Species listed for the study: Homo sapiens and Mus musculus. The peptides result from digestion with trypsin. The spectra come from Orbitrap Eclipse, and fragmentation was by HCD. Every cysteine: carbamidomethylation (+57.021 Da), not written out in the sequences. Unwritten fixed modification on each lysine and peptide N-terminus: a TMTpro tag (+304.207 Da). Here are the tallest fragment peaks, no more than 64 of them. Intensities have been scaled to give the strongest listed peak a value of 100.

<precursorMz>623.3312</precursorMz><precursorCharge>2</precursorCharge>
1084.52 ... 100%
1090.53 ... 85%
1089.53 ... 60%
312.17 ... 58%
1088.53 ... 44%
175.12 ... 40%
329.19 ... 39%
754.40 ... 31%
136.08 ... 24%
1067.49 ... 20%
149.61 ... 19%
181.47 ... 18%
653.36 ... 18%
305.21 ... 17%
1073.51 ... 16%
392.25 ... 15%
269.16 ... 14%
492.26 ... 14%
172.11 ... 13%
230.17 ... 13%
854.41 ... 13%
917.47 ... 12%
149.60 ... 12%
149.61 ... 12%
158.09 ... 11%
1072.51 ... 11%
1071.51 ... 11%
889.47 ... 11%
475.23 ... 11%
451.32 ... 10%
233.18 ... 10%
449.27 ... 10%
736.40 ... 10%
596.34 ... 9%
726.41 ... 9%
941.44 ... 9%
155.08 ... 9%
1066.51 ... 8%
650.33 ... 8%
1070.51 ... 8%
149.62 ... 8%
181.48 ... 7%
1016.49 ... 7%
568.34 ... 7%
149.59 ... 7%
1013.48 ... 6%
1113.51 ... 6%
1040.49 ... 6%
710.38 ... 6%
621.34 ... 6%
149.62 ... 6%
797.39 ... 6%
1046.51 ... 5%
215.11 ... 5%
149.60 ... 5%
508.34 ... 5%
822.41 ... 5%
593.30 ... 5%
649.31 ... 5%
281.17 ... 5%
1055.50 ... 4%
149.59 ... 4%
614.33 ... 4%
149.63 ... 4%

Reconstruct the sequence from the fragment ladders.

With m/z 623.3312 and charge 2+, the precursor has a neutral mass of 1244.648 Da.

y ladder, read from the C-terminal end, beginning with water plus a proton (19.018):
y1 175.12: +156.10 = R
y3 329.19: +154.07 = a mass that would fit G + P
y4 492.26: +163.07 = Y
y5 593.30: +101.04 = T
y6 650.33: +57.03 = G
y7 797.39: +147.06 = F
y8 854.41: +57.02 = G
Last y -> MH+ (whole peptide): 391.25 = S with the terminal +304.21

For the b series, read from the N-terminus and start from a proton (1.007):
b1 392.25: +391.24 = S with the terminal +304.21
b2 449.27: +57.02 = G
b3 596.34: +147.07 = F
b4 653.36: +57.02 = G
b5 754.40: +101.04 = T
b6 917.47: +163.07 = Y
Gap between the last b ion and the whole peptide (MH+, less water): 310.17 = residues not identified by this step

Sequence with mass gaps: SGFGTY{154.07}R.

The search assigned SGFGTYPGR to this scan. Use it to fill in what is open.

PG weighs 154.074, for the gap of 154.07.
The whole peptide comes to 1244.647 Da, against 1244.648 measured.

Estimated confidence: 99%
Interpreted peaks: 312.17 [y3-NH3]; 175.12 [y1]; 329.19 [y3]; 754.40 [b5]; 136.08 [imm. Y]; 653.36 [b4]; 305.21 [cleaved tag]; 392.25 [b1]; 492.26 [y4]; 854.41 [y8]; 917.47 [b6]; 158.09 [y1-NH3]; 889.47 [a6]; 475.23 [y4-NH3]; 449.27 [b2]; 736.40 [b5-H2O]; 596.34 [b3]; 726.41 [a5]; 650.33 [y6]; 568.34 [a3]; 797.39 [y7]; 215.11 [y2-NH3]; 593.30 [y5]; 614.33 [prec-H2O^2]